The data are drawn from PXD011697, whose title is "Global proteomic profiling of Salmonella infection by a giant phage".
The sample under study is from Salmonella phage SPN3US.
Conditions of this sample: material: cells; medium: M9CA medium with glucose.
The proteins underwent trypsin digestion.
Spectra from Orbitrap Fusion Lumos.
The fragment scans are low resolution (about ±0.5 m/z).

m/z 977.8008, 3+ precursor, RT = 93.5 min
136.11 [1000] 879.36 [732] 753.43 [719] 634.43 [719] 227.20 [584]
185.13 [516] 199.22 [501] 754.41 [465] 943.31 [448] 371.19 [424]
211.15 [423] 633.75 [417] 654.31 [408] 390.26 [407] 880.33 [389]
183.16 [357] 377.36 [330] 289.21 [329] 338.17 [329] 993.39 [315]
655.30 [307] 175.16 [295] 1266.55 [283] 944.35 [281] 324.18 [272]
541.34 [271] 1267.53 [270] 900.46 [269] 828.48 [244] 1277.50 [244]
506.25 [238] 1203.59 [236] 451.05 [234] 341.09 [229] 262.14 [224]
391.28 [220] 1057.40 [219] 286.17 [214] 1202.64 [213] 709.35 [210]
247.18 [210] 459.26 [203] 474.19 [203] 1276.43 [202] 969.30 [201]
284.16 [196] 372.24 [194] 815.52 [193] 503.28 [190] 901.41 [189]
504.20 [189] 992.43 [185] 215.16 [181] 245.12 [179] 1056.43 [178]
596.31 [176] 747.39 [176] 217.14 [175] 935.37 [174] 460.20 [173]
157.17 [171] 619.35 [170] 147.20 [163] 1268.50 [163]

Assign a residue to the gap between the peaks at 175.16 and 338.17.
A difference of 163.01 is observed; it matches tyrosine (Y), residue mass 163.06.

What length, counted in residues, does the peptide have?
Its length is 24 residues.

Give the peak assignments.
136.11 [Y immonium]; 753.43 [b7]; 943.31 [y7]; 371.19 [b3]; 633.75 [y10++]; 654.31 [b6]; 377.36 [b7++]; 338.17 [y2]; 175.16 [y1]; 1266.55 [y10]; 944.35 [y7 isotope]; 541.34 [b5]; 1267.53 [y10 isotope]; 900.46 [b8]; 828.48 [y13++]; 709.35 [y5]; 1276.43 [b11]; 901.41 [b8 isotope]; 1056.43 [y8]; 596.31 [y4]; 157.17 [y1-H2O]

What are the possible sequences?
RVDGLLVM(ox)C(cam)SEYPEPLLSM(ox)LEEYR (0.99)

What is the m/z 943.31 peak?
The signal at m/z 943.31 corresponds to y7, namely the last 7 residues (SMLEEYR), charge 1+.

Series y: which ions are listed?
y1, y2, y4, y5, y7, y8, y10 and y13.

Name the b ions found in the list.
b3, b5, b6, b7, b8 and b11.

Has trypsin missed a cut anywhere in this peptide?
1 missed, following R1.